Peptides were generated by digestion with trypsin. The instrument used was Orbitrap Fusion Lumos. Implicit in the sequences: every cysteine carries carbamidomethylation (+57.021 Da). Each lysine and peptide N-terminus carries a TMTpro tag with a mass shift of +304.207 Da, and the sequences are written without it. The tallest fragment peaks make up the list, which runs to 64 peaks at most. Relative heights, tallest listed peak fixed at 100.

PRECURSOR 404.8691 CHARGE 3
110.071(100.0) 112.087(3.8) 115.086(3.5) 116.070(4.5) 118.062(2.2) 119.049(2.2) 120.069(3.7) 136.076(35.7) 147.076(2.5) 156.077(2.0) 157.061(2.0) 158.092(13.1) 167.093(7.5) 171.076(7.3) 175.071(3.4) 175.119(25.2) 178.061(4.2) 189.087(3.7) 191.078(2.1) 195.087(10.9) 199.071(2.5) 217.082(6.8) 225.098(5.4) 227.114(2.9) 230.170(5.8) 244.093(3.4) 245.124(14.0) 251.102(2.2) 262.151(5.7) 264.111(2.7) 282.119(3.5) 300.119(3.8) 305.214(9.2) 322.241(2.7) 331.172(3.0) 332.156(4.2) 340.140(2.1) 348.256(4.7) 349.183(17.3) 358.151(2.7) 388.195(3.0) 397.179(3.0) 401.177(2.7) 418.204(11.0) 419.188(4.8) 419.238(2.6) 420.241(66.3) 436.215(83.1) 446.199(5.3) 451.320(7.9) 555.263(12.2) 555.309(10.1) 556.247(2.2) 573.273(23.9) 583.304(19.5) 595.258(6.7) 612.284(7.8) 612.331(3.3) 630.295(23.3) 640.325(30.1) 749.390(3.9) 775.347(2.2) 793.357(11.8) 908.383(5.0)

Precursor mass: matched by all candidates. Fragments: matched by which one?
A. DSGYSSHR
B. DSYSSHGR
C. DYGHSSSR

Candidate C, DYGHSSSR. Tally of matched b and y ions: 4 for A, 4 for B and 11 for C.

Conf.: 99%
What each peak is:
y1+ 175.119
y2+ 262.151
y3+ 349.183
y4+ 436.215
y5+ 573.273
y6+ 630.295
y7+ 793.357
y7++ 397.179
b1+ 420.241
b2+ 583.304
b3+ 640.325
y1-NH3+ 158.092
y2-NH3+ 245.124
y3-H2O+ 331.172
y3-NH3+ 332.156
y4-H2O+ 418.204
y4-NH3+ 419.188
y5-H2O+ 555.263
y5-NH3+ 556.247
y6-H2O+ 612.284
y7-H2O+ 775.347
a2+ 555.309
a3+ 612.331
int. SS-CO 147.076
int. SS-H2O 157.061
int. GH-CO 167.093
int. SS 175.071
int. GH 195.087
int. HS 225.098
int. GHS-H2O 264.111
int. GHS 282.119
int. YGH 358.151
immonium H 110.071
immonium R-NH3 112.087
immonium Y 136.076
whole tag 305.214